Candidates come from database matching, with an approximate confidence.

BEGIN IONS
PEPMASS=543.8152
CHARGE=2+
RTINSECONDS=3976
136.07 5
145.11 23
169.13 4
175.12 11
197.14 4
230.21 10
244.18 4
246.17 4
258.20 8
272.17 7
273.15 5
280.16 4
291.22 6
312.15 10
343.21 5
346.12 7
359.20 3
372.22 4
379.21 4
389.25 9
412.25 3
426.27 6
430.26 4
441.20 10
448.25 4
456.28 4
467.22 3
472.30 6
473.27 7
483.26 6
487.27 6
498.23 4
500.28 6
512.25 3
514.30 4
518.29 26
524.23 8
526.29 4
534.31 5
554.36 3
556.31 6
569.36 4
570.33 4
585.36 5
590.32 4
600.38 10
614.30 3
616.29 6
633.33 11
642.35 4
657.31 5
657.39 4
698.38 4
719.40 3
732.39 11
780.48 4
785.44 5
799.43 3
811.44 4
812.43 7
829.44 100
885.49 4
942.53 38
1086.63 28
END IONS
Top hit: [+144.1021]-LPVDETIR - high
Chemical formula: C45[13C]3H83N12[15N]O15; Error: -4.1 ppm; Intensity explained: 51%; Bond coverage: 7 of 7; Neutral mass: 1085.616 Da
Identified fragments:
145.11  intact tag
175.12  y1
258.20  b1
372.22  y3-NH3
389.25  y3
441.20  int PVDE
500.28  y4-H2O
518.29  y4
616.29  y5-NH3
633.33  y5
698.38  b5
732.39  y6
799.43  b6
811.44  y7-H2O
812.43  y7-NH3
829.44  y7
1086.63  precursor

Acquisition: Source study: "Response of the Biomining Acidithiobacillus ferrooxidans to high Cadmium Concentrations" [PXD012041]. Sample species: Acidithiobacillus ferrooxidans ATCC 53993. The sample: strain: ATCC 53993; material: cells; itraq mix: control (114), adapted to 100 mM CdSO4 (115), 60 min shock in 75 mM CdSO4 (116). Protease for the digest: trypsin. Instrument for these spectra: TripleTOF 5600.